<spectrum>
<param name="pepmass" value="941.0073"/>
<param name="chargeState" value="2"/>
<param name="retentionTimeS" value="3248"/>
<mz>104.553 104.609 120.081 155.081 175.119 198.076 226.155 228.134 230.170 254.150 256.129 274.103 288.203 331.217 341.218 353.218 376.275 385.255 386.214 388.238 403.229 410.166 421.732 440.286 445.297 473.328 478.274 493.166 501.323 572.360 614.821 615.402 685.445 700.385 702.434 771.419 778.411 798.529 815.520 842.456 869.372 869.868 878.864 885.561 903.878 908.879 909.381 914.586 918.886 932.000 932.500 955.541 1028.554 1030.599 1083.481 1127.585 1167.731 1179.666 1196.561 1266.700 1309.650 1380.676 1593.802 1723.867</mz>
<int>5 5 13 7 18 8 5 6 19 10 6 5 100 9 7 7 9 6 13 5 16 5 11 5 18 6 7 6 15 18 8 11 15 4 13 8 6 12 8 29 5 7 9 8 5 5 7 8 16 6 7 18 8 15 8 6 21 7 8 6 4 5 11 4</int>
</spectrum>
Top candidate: (+229.16)-TGLAILSMYSPDDLR
Match probability: 99%
PTMs: a TMT 6/10/11-plex tag on the N-terminus; Formula: C80[13C]4H138N19[15N]O26S; Theoretical neutral mass: 1879.9916 Da; Precursor error: +4.5 ppm; Share of listed intensity explained: 44%; Backbone bonds with an ion: 12 of 14; Source protein: Holliday junction branch migration complex subunit RuvA (ruvA, A0ABX6NKR4); Residues: 86-100; Organism: Oceanidesulfovibrio marinus
Fragment matches:
288.203: y2+
230.170: cleaved tag
175.119: y1+
572.360: b4+
403.229: y3+
685.445: b5+
501.323: b3+
798.529: b6+
1593.802: b13+
331.217: b1+
1196.561: y10+
1083.481: y9+
885.561: b7+
932.500: precursor-H2O++ M+1
1179.666: b9+
1266.700: b10+
473.328: a3+
932.000: precursor-H2O++
1380.676: y12+
388.238: b2+
1309.650: y11+

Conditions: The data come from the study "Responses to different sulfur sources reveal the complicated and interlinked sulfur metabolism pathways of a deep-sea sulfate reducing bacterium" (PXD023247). Source species: Oceanidesulfovibrio marinus. Digestion enzyme: trypsin. Data were collected with HCD fragmentation on Q Exactive Plus.